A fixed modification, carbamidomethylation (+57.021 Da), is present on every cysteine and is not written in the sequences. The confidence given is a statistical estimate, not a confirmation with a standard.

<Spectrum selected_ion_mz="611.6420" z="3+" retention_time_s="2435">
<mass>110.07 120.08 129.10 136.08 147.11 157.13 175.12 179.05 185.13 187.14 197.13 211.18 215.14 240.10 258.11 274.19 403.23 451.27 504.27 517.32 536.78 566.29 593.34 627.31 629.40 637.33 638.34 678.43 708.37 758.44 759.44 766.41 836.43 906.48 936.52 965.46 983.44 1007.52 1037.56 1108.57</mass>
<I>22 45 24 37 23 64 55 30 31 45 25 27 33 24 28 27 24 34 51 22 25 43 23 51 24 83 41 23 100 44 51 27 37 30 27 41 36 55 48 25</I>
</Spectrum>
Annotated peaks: 136.08: Y immonium; 175.12: y(1); 258.11: internal AAD; 451.27: y(3); 566.29: y(4); 627.31: b(5); 637.33: y(5); 708.37: y(6); 836.43: y(7); 965.46: y(8)
Putative peptide: QLQQELQEQAADIYR
Posterior probability: 99%
Modified residues: none; Chemical formula: C78H125N23O28; Theoretical neutral mass: 1831.9064 Da; Bonds covered: 8 of 14; Order taken from the database: Q1-E5, L6-Q7, I13-Y14

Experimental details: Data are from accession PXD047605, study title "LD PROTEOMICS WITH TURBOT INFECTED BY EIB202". The sample was prepared from Scophthalmus maximus. Sample conditions: material: liver lipid droplets; time: 48 hours post-injection; treatment: PBS injection (control). Cleavage enzyme: trypsin. The measurements used Q Exactive HF as the mass spectrometer and HCD for fragmentation.